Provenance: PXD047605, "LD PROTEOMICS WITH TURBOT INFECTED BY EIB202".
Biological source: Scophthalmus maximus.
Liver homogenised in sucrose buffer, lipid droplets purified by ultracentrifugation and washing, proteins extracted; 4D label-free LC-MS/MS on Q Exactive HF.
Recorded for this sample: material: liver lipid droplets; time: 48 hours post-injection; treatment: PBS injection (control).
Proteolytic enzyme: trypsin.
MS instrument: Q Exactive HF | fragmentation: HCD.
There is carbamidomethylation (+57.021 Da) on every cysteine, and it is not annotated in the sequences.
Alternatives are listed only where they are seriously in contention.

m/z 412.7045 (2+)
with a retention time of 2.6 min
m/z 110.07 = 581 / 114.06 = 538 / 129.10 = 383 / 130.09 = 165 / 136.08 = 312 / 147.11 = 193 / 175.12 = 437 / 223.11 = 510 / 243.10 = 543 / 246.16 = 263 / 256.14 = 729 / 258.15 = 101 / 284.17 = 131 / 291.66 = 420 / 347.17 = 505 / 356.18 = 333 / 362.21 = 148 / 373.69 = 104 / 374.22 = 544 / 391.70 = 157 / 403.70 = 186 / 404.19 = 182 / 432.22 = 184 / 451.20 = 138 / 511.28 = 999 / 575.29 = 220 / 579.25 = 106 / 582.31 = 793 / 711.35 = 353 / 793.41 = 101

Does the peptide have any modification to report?
Yes - acetylation on the N-terminus.

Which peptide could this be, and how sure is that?
(ac)-AEAHQAR
Confidence: almost certain
Could also be: nothing close

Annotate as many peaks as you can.
y1+: 175.12
y2+: 246.16
y3+: 374.22
y4+: 511.28
y4++: 256.14
y5+: 582.31
y5++: 291.66
y6+: 711.35
y6++: 356.18
b1+: 114.06
b2+: 243.10
b4+: 451.20
b5+: 579.25
y6-H2O++: 347.17
parent-H2O++: 403.70
parent-NH3++: 404.19
imm H: 110.07

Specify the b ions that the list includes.
b1, b2, b4 and b5.

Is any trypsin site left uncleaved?
Count: 0.

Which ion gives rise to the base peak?
m/z 511.28 is identified as y4+, representing the last 4 residues (HQAR), charge 1+.

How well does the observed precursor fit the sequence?
Against the calculated m/z of 412.7041, the error is +0.9 ppm.